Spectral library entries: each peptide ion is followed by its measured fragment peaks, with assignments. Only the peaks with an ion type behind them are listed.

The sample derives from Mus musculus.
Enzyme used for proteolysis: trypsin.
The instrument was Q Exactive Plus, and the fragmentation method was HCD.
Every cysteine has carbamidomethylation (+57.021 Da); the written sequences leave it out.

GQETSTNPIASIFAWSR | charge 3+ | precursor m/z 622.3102
158.092  6 = a2
159.091  13 = immonium W
169.061  19 = b2-NH3
173.128  17 = int(SI-CO)
175.119  27 = y1
183.149  26 = int(PI-CO)
186.087  28 = b2
201.123  8 = int(SI)
211.143  9 = int(PI)
262.150  6 = y2
315.130  8 = b3
431.208  6 = y3-NH3
448.229  19 = y3
519.267  24 = y4
666.335  77 = y5
700.286  14 = b7-H2O
701.272  9 = b7-NH3
718.298  18 = b7
779.426  13 = y6
866.451  45 = y7
919.476  7 = y8-H2O
937.487  100 = y8
1050.577  6 = y9
1147.625  21 = y10
Match confidence: firm

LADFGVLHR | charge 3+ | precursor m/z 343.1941
72.081  8 = immonium V
86.097  100 = immonium L/I
88.040  1 = immonium D
110.071  3 = immonium H
112.087  1 = immonium R-NH3
120.081  27 = immonium F
157.133  16 = a2
159.076  3 = int(AD-CO)
175.118  15 = y1
185.128  5 = b2
187.071  4 = int(AD)
205.097  3 = int(FG)
213.134  2 = y3²⁺
235.107  19 = int(DF-CO)
251.149  2 = int(LH)
262.669  1 = y4²⁺
263.102  4 = int(DF)
291.179  4 = y5²⁺
295.150  2 = y2-NH3
304.164  2 = int(FGV)
312.177  10 = y2
320.123  5 = int(DFG)
364.713  7 = y6²⁺
408.237  1 = y3-NH3
422.225  2 = y7²⁺
425.261  21 = y3
457.742  1 = y8²⁺
524.329  7 = y4
564.325  2 = y5-NH3
581.350  32 = y5
728.418  8 = y6
843.441  2 = y7
Match confidence: firm